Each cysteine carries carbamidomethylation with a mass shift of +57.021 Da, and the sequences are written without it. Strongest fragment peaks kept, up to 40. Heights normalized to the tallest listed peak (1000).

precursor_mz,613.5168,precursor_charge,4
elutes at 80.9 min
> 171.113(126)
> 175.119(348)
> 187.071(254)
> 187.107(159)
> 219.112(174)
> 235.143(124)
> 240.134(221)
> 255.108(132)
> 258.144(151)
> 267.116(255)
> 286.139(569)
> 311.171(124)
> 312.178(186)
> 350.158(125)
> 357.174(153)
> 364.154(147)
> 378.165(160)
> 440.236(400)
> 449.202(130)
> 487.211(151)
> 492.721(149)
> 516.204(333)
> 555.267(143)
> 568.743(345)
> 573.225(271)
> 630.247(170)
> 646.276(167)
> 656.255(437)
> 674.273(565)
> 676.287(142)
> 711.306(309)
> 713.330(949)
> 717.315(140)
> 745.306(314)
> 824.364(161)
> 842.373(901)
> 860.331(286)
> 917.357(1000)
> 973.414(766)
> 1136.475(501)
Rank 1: DREDGTADGIADVYMEGTDQHR - confident, 99%
Mods: none; Source protein: Isoleucine--tRNA ligase (ileS, Q5LNR7); Organism: Ruegeria pomeroyi; Order taken from the database: D1-D4, A11-V13, G17-T18
Ion assignments:
m/z 171.113: internal-GI
m/z 175.119: y1
m/z 187.071: internal-AD
m/z 255.108: b2-NH3
m/z 286.139: internal-DGI
m/z 312.178: y2
m/z 357.174: y6^2
m/z 364.154: b7-H2O^2
m/z 378.165: internal-DVY
m/z 440.236: y3
m/z 449.202: internal-ADVY
m/z 487.211: y8^2
m/z 516.204: b4
m/z 555.267: y4
m/z 568.743: y9^2
m/z 573.225: b5
m/z 646.276: a6
m/z 674.273: b6
m/z 711.306: y12^2
m/z 713.330: y6
m/z 717.315: a7
m/z 745.306: b7
m/z 824.364: y7-H2O
m/z 842.373: y7
m/z 860.331: b8
m/z 917.357: b9
m/z 973.414: y8
m/z 1136.475: y9

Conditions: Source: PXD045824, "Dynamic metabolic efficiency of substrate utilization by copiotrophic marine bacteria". Species in the dataset: Alteromonas macleodii and Ruegeria pomeroyi DSS-3. The sample: strain: DSS-3; material: cells; medium: acetate. Protease used: trypsin. Spectra from Orbitrap Fusion.